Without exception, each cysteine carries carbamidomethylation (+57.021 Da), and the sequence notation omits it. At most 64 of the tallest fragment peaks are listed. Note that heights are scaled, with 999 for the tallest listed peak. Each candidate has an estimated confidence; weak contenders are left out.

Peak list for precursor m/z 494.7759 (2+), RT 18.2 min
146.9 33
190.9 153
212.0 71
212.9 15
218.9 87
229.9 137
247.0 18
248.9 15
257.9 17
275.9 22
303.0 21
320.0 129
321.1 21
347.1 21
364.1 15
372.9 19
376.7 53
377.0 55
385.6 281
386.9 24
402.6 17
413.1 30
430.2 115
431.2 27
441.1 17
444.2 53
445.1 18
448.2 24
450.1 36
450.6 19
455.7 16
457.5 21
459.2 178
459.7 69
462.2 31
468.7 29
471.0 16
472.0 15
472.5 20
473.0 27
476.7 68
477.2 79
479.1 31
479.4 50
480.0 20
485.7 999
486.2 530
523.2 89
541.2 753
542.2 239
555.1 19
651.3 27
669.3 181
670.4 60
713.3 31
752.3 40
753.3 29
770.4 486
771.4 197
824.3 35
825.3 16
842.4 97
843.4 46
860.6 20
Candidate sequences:
  AFTKPPAEK: 0.99
Modifications: none; Elemental formula: C46H73N11O13; Bonds covered: 8 of 8; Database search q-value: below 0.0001
Peak assignments: 347.1 -> y3; 444.2 -> y4; 541.2 -> y5; 669.3 -> y6; 770.4 -> y7; 385.6 -> y7^2; 459.2 -> y8^2; 218.9 -> b2; 320.0 -> b3; 448.2 -> b4; 713.3 -> b7; 842.4 -> b8; 523.2 -> y5-H2O; 651.3 -> y6-H2O; 752.3 -> y7-H2O; 430.2 -> b4-H2O; 824.3 -> b8-H2O; 190.9 -> a2; 485.7 -> parent-H2O^2; 445.1 -> y4 M+1; 542.2 -> y5 M+1; 670.4 -> y6 M+1; 771.4 -> y7 M+1; 843.4 -> b8 M+1

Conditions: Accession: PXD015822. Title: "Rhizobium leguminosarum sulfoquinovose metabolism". Sample origin: Rhizobium cf. leguminosarum. Conditions of this sample: material: whole cell lysate; treatment: sulfoquinovose. Digestion of the proteins employed trypsin. How were the spectra acquired? On LTQ Orbitrap Elite, using CID. Fragments were measured at unit resolution, so match them within 0.5 m/z.